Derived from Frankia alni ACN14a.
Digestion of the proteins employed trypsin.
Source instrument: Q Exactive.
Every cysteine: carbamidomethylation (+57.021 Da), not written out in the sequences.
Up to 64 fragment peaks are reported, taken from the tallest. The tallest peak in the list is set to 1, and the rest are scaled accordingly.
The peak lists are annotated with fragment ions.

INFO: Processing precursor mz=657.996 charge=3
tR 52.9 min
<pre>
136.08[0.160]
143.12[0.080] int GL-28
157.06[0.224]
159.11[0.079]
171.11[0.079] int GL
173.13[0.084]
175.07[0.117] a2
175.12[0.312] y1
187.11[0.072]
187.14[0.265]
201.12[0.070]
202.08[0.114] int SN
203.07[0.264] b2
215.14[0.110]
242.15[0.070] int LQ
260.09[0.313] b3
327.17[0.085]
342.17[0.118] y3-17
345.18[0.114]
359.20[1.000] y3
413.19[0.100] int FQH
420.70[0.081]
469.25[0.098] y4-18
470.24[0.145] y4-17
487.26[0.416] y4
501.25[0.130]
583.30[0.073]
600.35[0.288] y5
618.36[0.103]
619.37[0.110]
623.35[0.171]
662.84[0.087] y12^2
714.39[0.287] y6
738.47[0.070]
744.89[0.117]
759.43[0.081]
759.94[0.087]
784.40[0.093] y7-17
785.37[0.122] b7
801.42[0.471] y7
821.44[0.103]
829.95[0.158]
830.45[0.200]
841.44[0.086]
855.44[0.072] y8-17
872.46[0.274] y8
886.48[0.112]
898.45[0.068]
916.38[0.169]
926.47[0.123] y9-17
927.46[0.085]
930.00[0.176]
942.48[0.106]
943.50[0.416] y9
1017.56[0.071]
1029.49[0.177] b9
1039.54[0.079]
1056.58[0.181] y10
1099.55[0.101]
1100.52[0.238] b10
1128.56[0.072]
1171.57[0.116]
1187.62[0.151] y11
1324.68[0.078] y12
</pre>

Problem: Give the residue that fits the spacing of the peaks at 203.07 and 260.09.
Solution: The match is glycine (G): gap 57.02, residue mass 57.02.

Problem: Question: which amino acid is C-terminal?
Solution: Arginine, R.

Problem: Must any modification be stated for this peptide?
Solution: No, there is none to report.

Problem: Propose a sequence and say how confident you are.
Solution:
1) SDGLFQHMLAASNLQPSR - 99%

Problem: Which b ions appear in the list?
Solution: b2, b3, b7, b9 and b10.

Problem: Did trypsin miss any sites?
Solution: There are none.

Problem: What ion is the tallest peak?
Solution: m/z 359.20 represents y3, namely the last 3 residues (PSR), charge 1+.

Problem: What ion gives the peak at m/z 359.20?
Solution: m/z 359.20 is labelled y3, which refers to the last 3 residues (PSR), charge 1+.